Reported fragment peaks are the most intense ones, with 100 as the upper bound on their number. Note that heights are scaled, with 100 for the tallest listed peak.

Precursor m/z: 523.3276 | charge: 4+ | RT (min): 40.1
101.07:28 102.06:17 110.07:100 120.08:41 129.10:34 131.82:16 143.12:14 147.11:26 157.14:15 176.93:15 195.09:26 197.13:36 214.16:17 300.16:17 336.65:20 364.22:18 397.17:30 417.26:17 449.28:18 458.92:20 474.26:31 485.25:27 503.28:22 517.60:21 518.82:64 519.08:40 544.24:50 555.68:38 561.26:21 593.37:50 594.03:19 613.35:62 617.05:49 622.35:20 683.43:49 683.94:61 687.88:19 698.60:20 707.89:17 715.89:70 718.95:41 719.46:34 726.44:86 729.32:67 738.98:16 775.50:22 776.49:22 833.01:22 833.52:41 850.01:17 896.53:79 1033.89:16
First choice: QLALDLAGKLRPLVVEVGAK, 90%
Molecular formula: C95H168N26O26
Theoretical neutral mass: 2089.2623 Da
Error: +9.1 ppm
Explained intensity: 38%
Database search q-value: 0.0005
Protein match: Large ribosomal subunit protein bL9 (rplI, A0A8S0Y1P9)
Measured neutral mass: 2089.281 Da
Fragment assignments: 101.07 -> a1; 102.06 -> immonium E; 129.10 -> y1-18; 147.11 -> y1; 214.16 -> a2; 300.16 -> internal ALD; 503.28 -> y5; 518.82 -> precursor-18^4; 519.08 -> precursor-17^4; 555.68 -> y16^3; 593.37 -> y17^3; 617.05 -> y18^3; 683.43 -> y13^2; 683.94 -> y13^2 isotope; 718.95 -> y14^2; 775.50 -> y15^2; 833.01 -> y16^2; 833.52 -> y16^2 isotope; 850.01 -> b16-18^2
Probably co-isolated: HGMAFQGLLKRYF/3 at m/z 523.28, with 195.09 -> b2; 397.17 -> b4; 485.25 -> y3; 544.24 -> b5; 613.35 -> y4; 726.44 -> y5; 729.32 -> b7

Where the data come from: Taxonomy: Acididesulfobacillus acetoxydans. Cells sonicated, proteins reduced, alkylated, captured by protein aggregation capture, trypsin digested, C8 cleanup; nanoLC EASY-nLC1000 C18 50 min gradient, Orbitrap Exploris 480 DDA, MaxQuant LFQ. Sample conditions: strain: DSM 29876; material: cells; medium: anoxic basal medium with glycerol and yeast extract; time: mid-exponential phase; treatment: sulfate as electron acceptor (20 mM sulfate). Digestion enzyme: trypsin. The measurements used Orbitrap Exploris 480 as the mass spectrometer and HCD for fragmentation.